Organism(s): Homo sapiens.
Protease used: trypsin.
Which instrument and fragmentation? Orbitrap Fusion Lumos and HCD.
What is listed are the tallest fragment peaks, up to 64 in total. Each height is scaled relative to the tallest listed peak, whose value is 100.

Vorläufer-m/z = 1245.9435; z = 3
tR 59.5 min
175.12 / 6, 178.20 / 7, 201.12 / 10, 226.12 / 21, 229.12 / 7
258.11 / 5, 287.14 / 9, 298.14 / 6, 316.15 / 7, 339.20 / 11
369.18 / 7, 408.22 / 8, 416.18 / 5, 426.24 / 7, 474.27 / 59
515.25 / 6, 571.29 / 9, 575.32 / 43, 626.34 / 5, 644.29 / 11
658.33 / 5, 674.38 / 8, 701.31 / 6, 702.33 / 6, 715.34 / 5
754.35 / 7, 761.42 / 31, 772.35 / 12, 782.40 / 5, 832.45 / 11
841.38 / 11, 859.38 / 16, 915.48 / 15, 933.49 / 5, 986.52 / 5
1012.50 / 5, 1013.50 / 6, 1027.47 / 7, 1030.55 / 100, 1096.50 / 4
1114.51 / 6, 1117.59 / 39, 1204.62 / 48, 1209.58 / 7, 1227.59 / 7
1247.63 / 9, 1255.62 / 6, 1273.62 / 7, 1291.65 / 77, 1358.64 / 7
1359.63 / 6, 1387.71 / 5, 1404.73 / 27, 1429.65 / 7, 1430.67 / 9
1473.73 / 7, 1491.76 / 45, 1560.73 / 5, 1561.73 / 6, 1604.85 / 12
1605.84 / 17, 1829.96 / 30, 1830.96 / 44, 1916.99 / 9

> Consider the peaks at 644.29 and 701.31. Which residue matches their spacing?
Observed 57.02, residue mass 57.02, matched to glycine (G).

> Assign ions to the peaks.
mz,ion
175.12,y1
201.12,a2
226.12,PQ internal
229.12,b2
258.11,QE internal
287.14,SAQ internal
298.14,b3-H2O
316.15,b3
339.20,PQL internal
369.18,b4-H2O
416.18,SAQE internal
426.24,SPQL internal
474.27,y4
515.25,b5
571.29,PASLMA internal
575.32,y5
644.29,b6
674.38,y6
701.31,b7
754.35,b8-H2O
761.42,y7
772.35,b8
832.45,y8
841.38,b9-H2O
859.38,b9
915.48,y18²⁺
933.49,y9
1027.47,b11
1030.55,y10
1096.50,b12-H2O
1114.51,b12
1117.59,y11
1204.62,y12
1209.58,b13-H2O
1227.59,b13
1273.62,y13-H2O
1291.65,y13
1358.64,b14
1387.71,y14-NH3
1404.73,y14
1429.65,b15
1491.76,y15
1604.85,y16
1605.84,y16+i
1829.96,y18
1830.96,y18+i
1916.99,y19

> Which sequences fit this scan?
* DISAQEGASPASLMAMGTTSPQLSLSSSPTASVTPTTR - confident